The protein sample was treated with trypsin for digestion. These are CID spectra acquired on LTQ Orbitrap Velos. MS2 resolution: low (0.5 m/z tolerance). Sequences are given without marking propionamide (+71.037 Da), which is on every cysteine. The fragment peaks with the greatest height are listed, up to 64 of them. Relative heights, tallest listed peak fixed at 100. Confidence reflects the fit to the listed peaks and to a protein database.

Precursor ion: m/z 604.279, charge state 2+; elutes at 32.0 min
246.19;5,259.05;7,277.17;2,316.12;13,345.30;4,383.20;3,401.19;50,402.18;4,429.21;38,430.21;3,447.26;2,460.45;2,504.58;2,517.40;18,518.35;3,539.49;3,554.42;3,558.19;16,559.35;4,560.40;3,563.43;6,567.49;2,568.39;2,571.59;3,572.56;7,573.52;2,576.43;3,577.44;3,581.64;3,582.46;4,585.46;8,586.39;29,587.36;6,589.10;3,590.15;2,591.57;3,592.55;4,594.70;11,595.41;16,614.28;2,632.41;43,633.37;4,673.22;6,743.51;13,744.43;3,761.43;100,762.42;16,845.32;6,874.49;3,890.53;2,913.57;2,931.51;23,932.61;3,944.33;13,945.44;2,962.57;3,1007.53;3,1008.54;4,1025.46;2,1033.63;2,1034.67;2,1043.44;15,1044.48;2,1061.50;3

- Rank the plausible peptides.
  EM[Oxidation]GIEDGDVVK
ID confidence: 99%

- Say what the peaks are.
  - y7, 761.43
- y6, 632.41
- b4-H2O, 429.21
- y9, 931.51
- y5, 517.40
- b5-H2O, 558.19
- y7 M+1, 762.42
- prec-H2O++, 595.41
- b10-H2O, 1043.44
- y7-H2O, 743.51
- b9-H2O, 944.33
- b3-H2O, 316.12
- b2-H2O, 259.05
- b6-H2O, 673.22
- b8-H2O, 845.32
- y2, 246.19
- y6 M+1, 633.37
- y3, 345.30
- b5-H2O M+1, 559.35
- b4-H2O M+1, 430.21
- y9 M+1, 932.61
- y8, 874.49
- b9, 962.57
- y5 M+1, 518.35
- b5, 576.43
- b2, 277.17
- b9-H2O M+1, 945.44
- b4, 447.26
- y4, 460.45
- y6-H2O, 614.28
- y9-H2O, 913.57

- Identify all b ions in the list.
  b2, b4, b5 and b9.

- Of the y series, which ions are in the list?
  y2, y3, y4, y5, y6, y7, y8 and y9.

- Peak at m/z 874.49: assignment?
  The m/z 874.49 peak is y8, meaning the last 8 residues (IEDGDVVK), charge 1+.